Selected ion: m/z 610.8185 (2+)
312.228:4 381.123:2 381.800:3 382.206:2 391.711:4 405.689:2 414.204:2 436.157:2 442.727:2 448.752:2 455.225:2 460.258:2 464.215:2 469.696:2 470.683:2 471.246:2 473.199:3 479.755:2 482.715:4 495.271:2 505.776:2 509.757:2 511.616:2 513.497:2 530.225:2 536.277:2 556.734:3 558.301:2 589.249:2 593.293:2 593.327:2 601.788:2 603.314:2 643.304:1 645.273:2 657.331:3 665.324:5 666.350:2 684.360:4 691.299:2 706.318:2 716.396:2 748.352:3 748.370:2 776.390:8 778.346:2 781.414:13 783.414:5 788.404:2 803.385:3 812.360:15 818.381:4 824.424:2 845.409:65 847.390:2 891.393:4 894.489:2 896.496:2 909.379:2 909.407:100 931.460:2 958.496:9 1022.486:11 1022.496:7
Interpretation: VVLPM[Oxidation]EM[Oxidation]TIR (confidence 0.99)
PTMs: oxidation on M5 and oxidation on M7
Formula: C52H93N13O16S2
Monoisotopic mass: 1219.6305 Da
Share of listed intensity explained: 59%
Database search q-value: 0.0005
Precursor neutral mass: 1219.622 Da
Order taken from the database: M7-R10
Fragment annotation: b3+ (312.228) | y4+ (536.277) | y5+ (665.324) | y6+ (812.360) | y7-CH4SO+ (845.409) | y7-H2O+ (891.393) | y7+ (909.407) | y8-CH4SO+ (958.496) | y8+ (1022.496)

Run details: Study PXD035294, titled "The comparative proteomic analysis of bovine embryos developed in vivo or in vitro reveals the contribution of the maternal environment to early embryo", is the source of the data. Biological source: Bos taurus. Enzymatic digestion was performed using trypsin. The peptides were measured on timsTOF.